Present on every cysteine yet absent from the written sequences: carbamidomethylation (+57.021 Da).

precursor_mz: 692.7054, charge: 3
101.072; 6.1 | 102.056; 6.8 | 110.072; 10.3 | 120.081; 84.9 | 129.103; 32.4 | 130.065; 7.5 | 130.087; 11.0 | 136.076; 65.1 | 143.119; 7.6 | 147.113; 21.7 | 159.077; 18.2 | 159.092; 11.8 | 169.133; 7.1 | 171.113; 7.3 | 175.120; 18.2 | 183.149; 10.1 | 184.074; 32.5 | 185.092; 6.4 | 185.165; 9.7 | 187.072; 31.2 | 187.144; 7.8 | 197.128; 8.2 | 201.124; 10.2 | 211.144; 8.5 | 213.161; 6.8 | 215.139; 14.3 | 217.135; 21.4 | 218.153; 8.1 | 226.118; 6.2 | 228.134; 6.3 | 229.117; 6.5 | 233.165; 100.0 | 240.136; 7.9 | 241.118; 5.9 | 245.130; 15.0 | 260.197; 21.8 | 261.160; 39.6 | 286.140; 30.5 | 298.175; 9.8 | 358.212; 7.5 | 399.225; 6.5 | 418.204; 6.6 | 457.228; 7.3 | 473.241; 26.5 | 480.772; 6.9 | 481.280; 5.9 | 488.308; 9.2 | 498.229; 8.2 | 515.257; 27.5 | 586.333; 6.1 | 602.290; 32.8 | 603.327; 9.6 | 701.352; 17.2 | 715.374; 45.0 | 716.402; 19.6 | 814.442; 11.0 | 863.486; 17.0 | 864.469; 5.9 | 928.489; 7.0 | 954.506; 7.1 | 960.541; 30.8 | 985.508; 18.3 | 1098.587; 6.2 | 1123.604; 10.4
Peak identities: [(102.06, "imm. E"), (136.08, "imm. Y"), (159.08, "a(2)+"), (175.12, "y(1)+"), (187.07, "b(2)+"), (286.14, "b(3)+"), (298.18, "internal LSP"), (399.23, "b(4)+"), (418.20, "y(4)+"), (498.23, "y(5)-NH3+"), (515.26, "y(5)+"), (602.29, "y(6)+"), (715.37, "y(7)+"), (814.44, "y(8)+"), (928.49, "y(9)+"), (985.51, "y(10)+"), (1098.59, "y(11)+")]
Candidates, best first:
#1 DAVITTLYTLGNVLSPGGER - 99%
PTMs: none
Calculated mass: 2075.0899 Da
Mass error: +2.2 ppm
Share of listed intensity explained: 32%
Residues the ladder does not order: D1-A2, T5-T9, G17-E19

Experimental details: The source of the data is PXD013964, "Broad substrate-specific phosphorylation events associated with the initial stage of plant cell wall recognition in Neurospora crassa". Species sampled: Neurospora crassa. The sample: strain: FGSC 2489; genotype: wild type; medium: Vogel's salts, pre-grown on 2% sucrose; treatment: D-galacturonic acid + L-rhamnose; dose: 1 mM each; time: 2 minute. Digestion was done with trypsin. Measured on Q Exactive.